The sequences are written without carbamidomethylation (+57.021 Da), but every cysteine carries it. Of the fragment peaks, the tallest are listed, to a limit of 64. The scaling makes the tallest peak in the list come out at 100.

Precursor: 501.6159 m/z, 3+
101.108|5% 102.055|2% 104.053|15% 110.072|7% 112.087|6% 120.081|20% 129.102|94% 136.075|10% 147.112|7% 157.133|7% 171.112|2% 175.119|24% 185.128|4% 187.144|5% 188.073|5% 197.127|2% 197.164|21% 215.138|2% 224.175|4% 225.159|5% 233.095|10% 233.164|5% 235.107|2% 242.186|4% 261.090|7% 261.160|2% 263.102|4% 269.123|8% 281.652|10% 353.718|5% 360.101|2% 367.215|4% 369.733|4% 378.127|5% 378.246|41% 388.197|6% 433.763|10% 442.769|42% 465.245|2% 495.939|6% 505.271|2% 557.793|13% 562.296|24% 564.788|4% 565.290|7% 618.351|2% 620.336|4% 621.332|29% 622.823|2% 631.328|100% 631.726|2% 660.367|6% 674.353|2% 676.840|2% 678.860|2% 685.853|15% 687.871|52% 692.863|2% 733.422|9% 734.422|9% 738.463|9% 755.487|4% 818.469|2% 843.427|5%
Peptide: KIFDDEPTIIRR
Confidence in the match: very strong
Alternative assignments: none
Chemical formula: C67H111N19O20
Precursor error: +0.4 ppm
From protein: UMP-CMP kinase 2, mitochondrial (CMPK2, Q5EBM0)
Measured neutral mass: 1501.826 Da
Order not shown by the fragments: P7-R11
Fragment ions: 101.108 a1 | 102.055 E immonium | 112.087 R-NH3 immonium | 120.081 F immonium | 175.119 y1 | 187.144 internal TI-CO | 197.127 internal TI-H2O | 215.138 internal TI | 224.175 b2-H2O | 225.159 b2-NH3 | 233.164 internal IF-CO | 235.107 internal FD-CO | 242.186 b2 | 261.160 internal IF | 263.102 internal FD | 360.101 internal DDE | 369.733 y6-NH3++ | 378.127 internal FDD | 378.246 y6++ | 433.763 y7-H2O++ | 442.769 y7++ | 495.939 precursor-NH3+++ | 557.793 y9++ | 631.328 y10++ | 678.860 y11-H2O++ | 687.871 y11++ | 738.463 y6-NH3 | 755.487 y6

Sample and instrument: Organism of origin: Homo sapiens. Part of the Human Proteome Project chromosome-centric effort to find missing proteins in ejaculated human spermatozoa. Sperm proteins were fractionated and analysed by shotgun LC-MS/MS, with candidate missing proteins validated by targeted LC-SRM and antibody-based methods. Digestion protease: trypsin. Fragmentation used: HCD.